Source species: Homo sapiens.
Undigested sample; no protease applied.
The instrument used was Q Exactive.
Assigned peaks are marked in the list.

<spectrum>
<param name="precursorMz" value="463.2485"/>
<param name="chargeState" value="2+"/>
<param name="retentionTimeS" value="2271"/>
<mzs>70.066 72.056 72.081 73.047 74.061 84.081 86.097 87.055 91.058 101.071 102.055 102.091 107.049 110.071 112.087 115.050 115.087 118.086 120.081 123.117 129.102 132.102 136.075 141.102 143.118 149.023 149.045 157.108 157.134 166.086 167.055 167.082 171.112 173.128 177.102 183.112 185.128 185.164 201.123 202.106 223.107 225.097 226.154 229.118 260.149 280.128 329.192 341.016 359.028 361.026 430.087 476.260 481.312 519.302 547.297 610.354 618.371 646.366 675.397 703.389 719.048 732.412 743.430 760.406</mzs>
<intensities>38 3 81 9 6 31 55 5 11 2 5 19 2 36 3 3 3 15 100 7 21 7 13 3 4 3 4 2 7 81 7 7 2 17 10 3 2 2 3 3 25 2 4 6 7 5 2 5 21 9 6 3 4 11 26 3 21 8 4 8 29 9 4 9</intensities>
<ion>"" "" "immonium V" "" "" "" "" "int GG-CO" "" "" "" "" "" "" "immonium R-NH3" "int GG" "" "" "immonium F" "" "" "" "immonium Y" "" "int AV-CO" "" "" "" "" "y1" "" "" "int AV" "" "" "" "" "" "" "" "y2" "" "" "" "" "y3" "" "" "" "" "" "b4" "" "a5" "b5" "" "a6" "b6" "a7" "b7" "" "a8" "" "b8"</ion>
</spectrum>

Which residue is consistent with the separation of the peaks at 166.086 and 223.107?
The two peaks differ by 57.021; this matches glycine (G), residue mass 57.021.

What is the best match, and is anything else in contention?
RYVGAVGGF (confidence 0.99)

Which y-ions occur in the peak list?
y1, y2 and y3.